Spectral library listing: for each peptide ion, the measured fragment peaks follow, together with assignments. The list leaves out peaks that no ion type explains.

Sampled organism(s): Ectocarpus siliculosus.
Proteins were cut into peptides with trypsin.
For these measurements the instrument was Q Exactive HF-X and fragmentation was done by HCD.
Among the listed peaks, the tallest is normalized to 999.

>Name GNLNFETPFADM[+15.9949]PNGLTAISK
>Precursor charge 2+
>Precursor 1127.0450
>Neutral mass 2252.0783
# Mass,Abund,label
172.072,232,b(2)
234.145,331,y(2)
285.155,179,b(3)
418.267,151,y(4)
519.318,219,y(5)
529.243,174,b(5)-NH3
546.269,241,b(5)
739.369,182,y(14)++
759.329,243,b(7)-NH3
776.358,175,b(7)
900.521,461,y(9)
1047.560,229,y(10)
1118.541,154,prec-NH3++
1162.579,186,y(11)
1233.610,134,y(12)
1234.604,185,y(12) M+1
1413.739,546,y(14)-CH4SO
1477.740,999,y(14)
1578.785,334,y(15)
How sure: 99%

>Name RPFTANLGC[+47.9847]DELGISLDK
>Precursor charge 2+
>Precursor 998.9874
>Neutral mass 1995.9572
# Mass,Abund,label
147.113,151,y(1)
171.112,43,int LG
201.124,47,int IS
244.130,52,y(2)-H2O
254.161,495,b(2)
258.146,49,int GIS
262.140,316,y(2)
316.151,47,int SLD
375.224,174,y(3)
383.219,127,b(3)-H2O
401.230,147,b(3)
462.256,999,y(4)
502.278,211,b(4)
545.322,65,a(5)
573.314,294,b(5)
575.340,167,y(5)
632.362,918,y(6)
687.359,222,b(6)
745.448,305,y(7)
772.452,100,a(7)
800.443,211,b(7)
857.466,220,b(8)
874.492,157,y(8)
989.516,189,y(9)
1105.482,45,b(10)-H2O
1123.482,63,b(10)
1140.514,56,y(10)
1234.512,46,b(11)-H2O
1235.506,48,b(11)-NH3
1347.605,41,b(12)-H2O
1365.618,69,b(12)
1422.636,49,b(13)
1535.716,62,b(14)
How sure: 90%

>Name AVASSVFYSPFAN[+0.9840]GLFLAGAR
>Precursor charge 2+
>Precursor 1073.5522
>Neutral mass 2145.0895
# Mass,Abund,label
171.113,127,b(2)
175.119,158,y(1)
187.108,124,int SV
219.149,295,int VF-CO
242.150,117,b(3)
247.144,171,int VF
303.179,85,y(3)
311.174,82,b(4)-H2O
316.164,76,int PFA
329.182,128,b(4)
374.217,82,y(4)
398.206,197,b(5)-H2O
416.217,89,b(5)
487.296,76,y(5)
497.273,170,b(6)-H2O
515.287,88,b(6)
634.364,82,y(6)
804.473,713,y(8)
919.507,238,y(9)
990.539,89,y(10)
1064.559,138,prec-H2O++
1137.605,76,y(11)
1234.657,999,y(12)
1321.693,734,y(13)
1484.757,426,y(14)
1631.822,421,y(15)
How sure: 99%